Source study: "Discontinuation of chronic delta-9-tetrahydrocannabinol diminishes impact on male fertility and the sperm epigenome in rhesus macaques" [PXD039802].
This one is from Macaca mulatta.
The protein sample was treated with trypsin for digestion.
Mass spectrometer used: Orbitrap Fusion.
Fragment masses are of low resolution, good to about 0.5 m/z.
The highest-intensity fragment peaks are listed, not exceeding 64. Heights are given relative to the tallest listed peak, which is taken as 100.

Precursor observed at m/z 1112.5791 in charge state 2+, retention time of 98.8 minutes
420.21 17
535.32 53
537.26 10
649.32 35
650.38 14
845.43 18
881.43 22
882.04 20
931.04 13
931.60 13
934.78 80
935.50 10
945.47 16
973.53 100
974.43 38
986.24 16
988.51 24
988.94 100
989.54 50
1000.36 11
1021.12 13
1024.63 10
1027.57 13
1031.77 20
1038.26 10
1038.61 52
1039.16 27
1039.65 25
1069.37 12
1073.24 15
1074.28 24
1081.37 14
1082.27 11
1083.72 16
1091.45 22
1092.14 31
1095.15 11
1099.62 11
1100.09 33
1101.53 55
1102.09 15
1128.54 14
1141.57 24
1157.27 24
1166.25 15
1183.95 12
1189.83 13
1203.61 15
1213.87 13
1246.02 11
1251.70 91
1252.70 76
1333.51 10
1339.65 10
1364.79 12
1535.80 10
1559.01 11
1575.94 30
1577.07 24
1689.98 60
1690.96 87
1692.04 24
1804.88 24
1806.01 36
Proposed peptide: (tmtpro)-DDNPNLPPLVRPEVDVM, probability 0.99
Modified residues: a TMTpro tag on the N-terminus
Formula: C91[13C]7H159N23[15N]2O31S
Monoisotopic mass: 2223.1530 Da
Precursor mass error: -4.2 ppm
Intensity explained: 37%
Bonds covered: 9 of 16
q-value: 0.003
Specificity: one end was not made by the enzyme
Labelled peaks: 973.53 is b6+; 1251.70 is y11+; 1252.70 is y11+ iso1; 1689.98 is y15+; 535.32 is b2+; 974.43 is b6+ iso1; 649.32 is b3+; 1575.94 is y14+; 1804.88 is y16+; 1577.07 is y14+ iso1; 845.43 is y7+; 420.21 is b1+; 945.47 is a6+; 650.38 is b3+ iso1; 931.04 is b14++; 1364.79 is y12+; 1038.26 is b16++; 1535.80 is b11+